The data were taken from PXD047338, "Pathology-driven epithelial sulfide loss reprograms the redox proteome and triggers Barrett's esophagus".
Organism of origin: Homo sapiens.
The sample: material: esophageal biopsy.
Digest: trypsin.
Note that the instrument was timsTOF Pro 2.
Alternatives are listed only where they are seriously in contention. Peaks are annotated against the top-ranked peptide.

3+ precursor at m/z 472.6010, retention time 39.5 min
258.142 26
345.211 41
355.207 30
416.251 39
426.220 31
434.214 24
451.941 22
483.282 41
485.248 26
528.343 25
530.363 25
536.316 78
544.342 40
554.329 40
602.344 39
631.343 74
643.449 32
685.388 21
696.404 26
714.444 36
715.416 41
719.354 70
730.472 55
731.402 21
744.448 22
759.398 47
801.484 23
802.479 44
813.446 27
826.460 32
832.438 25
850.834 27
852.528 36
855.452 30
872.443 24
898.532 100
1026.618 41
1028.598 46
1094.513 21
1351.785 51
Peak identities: 345.211: y3, 416.251: y4, 544.342: y5, 714.444: y7, 801.484: y8, 898.532: y9, 1026.618: y10, 872.443: b8, 258.142: int. SGL, 554.329: int. PSGLKA
Best candidate: (ac)-SM(ox)LKPSGLKAPTK [99%]
Mods: acetylation on the N-terminus and oxidation on M2
Theoretical neutral mass: 1414.7854 Da
Intensity explained: 27%
Cleavages seen: 7 of 12
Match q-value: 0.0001
Source protein: CAP-Gly domain-containing linker protein 1 (CLIP1, P30622)
Location: 2-14
Species: Homo sapiens
Precursor neutral mass: 1414.781 Da